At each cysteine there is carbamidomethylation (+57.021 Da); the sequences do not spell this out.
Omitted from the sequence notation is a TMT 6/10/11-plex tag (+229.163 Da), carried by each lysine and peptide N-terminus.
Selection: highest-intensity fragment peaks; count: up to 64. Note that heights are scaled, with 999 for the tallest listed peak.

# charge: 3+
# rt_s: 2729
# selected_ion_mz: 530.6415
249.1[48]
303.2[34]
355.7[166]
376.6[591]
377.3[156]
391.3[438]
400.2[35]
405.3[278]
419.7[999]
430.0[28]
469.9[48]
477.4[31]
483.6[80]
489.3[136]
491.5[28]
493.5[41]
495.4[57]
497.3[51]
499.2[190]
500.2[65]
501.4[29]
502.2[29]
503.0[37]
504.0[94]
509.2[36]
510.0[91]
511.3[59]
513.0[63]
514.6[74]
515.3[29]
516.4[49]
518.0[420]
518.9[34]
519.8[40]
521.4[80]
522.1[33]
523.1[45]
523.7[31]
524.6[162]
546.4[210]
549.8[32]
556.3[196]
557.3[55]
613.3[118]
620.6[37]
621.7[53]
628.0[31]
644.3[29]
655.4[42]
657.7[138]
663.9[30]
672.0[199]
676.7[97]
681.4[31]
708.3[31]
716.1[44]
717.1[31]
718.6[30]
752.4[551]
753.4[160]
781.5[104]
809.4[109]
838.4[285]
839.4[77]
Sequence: TGPAGPAGPVGPVGAR
Probability: 0.90
Modified residues: only the fixed ones
Chemical formula: C67[13C]4H117N20[15N]O20
Theoretical neutral mass: 1588.8888 Da
Mass error: +8.7 ppm
Matched intensity: 69%
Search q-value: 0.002
Protein: Collagen alpha-1(I) chain (COL1A1, P02452)
Stretches of unproven order: T1-G5, V10-G11, P12-R16
Assignments: 355.7 b6++; 376.6 y8++; 391.3 b7++; 405.3 y9++; 419.7 b8++; 489.3 y11++; 499.2 y5; 500.2 y5 iso1; 518.0 y12++ or b10++; 524.6 precursor-H2O+++; 546.4 b11++; 556.3 y6 or b4; 613.3 b5; 655.4 y7; 752.4 y8; 753.4 y8 iso1; 781.5 b7; 809.4 y9; 838.4 b8; 839.4 b8 iso1

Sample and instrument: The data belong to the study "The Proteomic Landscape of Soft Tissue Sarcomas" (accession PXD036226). The sample originates from Homo sapiens. FFPE deparaffinisation, heat lysis, FASP trypsin digestion, TMT 11-plex labelling with pooled reference (131C), high-pH reversed-phase fractionation into 10 fractions, nanoLC on C18 50 cm, Orbitrap Fusion Lumos SPS-MS3. Recorded for this sample: material: formalin-fixed paraffin-embedded tumour tissue; clinical group: soft tissue sarcoma; mixed: 10 sarcoma patient samples plus pooled reference; fraction: high-pH fraction 04. Proteolytic enzyme: trypsin. Fragment spectra were generated by CID and measured on Orbitrap Fusion Lumos. The fragment scans are low resolution (about ±0.5 m/z).